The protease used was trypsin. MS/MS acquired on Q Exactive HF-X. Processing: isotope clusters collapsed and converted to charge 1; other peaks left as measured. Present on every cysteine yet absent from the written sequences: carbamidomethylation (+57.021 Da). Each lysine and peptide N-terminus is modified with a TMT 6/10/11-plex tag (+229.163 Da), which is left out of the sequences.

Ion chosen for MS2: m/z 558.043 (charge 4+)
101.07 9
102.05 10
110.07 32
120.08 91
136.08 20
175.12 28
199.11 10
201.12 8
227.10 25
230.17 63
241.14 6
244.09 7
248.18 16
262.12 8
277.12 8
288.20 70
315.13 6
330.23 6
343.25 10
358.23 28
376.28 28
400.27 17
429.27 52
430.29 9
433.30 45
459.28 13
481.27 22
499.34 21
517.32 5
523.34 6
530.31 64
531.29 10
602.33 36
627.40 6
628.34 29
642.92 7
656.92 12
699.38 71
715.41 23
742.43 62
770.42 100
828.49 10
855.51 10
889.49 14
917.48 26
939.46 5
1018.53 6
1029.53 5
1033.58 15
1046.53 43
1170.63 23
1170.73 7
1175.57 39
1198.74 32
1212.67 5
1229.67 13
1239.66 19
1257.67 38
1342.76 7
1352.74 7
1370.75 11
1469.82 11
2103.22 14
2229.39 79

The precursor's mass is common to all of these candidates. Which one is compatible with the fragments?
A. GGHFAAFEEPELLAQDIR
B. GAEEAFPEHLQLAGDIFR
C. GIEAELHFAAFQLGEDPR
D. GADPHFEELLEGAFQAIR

A. Totals of matched b and y ions: 14 for A, 2 for B, 2 for C and 3 for D.

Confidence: 99%
Identified fragments: 101.07 is immonium Q | 102.05 is immonium E | 110.07 is immonium H | 120.08 is immonium F | 175.12 is y1+ | 199.11 is int. EP-CO | 227.10 is int. EP | 230.17 is whole tag | 241.14 is b3++ | 244.09 is int. QD | 277.12 is int. FE | 288.20 is y2+ | 315.13 is int. AQD | 481.27 is b3+ | 531.29 is y4+ | 602.33 is y5+ | 628.34 is b4+ | 699.38 is b5+ | 715.41 is y6+ | 770.42 is b6+ | 828.49 is y7+ | 889.49 is a7+ | 917.48 is b7+ | 1018.53 is a8+ | 1046.53 is b8+ | 1175.57 is b9+